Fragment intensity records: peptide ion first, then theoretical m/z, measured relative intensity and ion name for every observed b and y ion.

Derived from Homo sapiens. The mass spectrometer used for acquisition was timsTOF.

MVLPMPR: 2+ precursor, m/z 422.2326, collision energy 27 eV
231.116 = 49 "b2"; 272.172 = 55 "y2"
403.212 = 21 "y3"; 500.265 = 100 "y4"
613.349 = 61 "y5"; 669.346 = 56 "b6"
712.417 = 62 "y6"

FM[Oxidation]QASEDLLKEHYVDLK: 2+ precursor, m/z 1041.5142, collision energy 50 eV
295.111 = 100 "b2"; 375.224 = 36 "y3"
423.170 = 63 "b3"; 474.292 = 50 "y4"
774.414 = 26 "y6"; 825.308 = 52 "b7"
903.457 = 58 "y7"; 938.392 = 30 "b8"
1031.552 = 53 "y8"; 1144.636 = 35 "y9"
1372.747 = 39 "y11"

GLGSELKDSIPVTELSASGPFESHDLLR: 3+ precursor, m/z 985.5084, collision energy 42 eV
516.314 = 44 "y4"; 557.288 = 74 "y9^2"
557.293 = 19 "b6"; 585.799 = 32 "y10^2"
629.315 = 40 "y11^2"; 653.373 = 71 "y5"
685.388 = 41 "b7"; 708.349 = 25 "y13^2"
713.875 = 100 "b14^2"; 740.405 = 18 "y6"
764.891 = 28 "y14^2"; 800.415 = 26 "b8"
869.448 = 6 "y7"; 887.447 = 40 "b9"
977.997 = 13 "y18^2"; 1000.531 = 42 "b10"
1078.055 = 50 "y20^2"; 1108.060 = 36 "b22^2"
1113.569 = 35 "y9"; 1135.569 = 46 "y21^2"
1170.590 = 34 "y10"; 1199.616 = 26 "y22^2"
1257.622 = 60 "y11"; 1415.691 = 21 "y13"
1626.859 = 14 "b16"

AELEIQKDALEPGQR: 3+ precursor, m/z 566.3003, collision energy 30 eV
201.087 = 31 "b2"; 303.178 = 26 "y2"
314.171 = 44 "b3"; 360.199 = 44 "y3"
443.214 = 26 "b4"; 443.225 = 32 "y8^2"
457.252 = 100 "y4"; 464.243 = 47 "b8^2"
507.272 = 34 "y9^2"; 556.303 = 20 "b10^2"
586.294 = 45 "y5"; 627.844 = 32 "y11^2"
684.356 = 47 "b6"; 692.365 = 51 "y12^2"
699.378 = 22 "y6"; 748.907 = 42 "y13^2"
770.416 = 28 "y7"; 813.428 = 26 "y14^2"
885.442 = 22 "y8"; 927.478 = 18 "b8"
998.515 = 32 "b9"; 1013.537 = 9 "y9"
1111.599 = 18 "b10"; 1141.596 = 15 "y10"

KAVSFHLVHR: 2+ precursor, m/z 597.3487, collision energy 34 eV
386.240 = 81 "b4"; 524.330 = 63 "y4"
533.308 = 82 "b5"; 661.389 = 25 "y5"
670.367 = 62 "b6"; 808.458 = 94 "y6"
882.520 = 80 "b8"; 895.490 = 23 "y7"
994.558 = 100 "y8"; 1065.595 = 19 "y9"

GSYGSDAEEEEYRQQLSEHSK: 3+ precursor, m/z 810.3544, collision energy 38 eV
371.204 = 46 "y3"; 556.794 = 84 "y9^2"
567.205 = 68 "b6"; 587.278 = 64 "y5"
638.242 = 97 "b7"; 700.362 = 30 "y6"
702.847 = 41 "y11^2"; 767.368 = 86 "y12^2"
801.321 = 38 "b14^2"; 831.890 = 49 "y13^2"
896.411 = 71 "y14^2"; 931.929 = 45 "y15^2"
989.443 = 100 "y16^2"; 1032.959 = 46 "y17^2"
1061.470 = 62 "y18^2"; 1141.975 = 39 "b20^2"

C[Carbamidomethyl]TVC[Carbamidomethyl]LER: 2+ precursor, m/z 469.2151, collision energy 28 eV
361.154 = 71 "b3"; 417.246 = 32 "y3"
577.276 = 69 "y4"; 676.345 = 100 "y5"
777.392 = 46 "y6"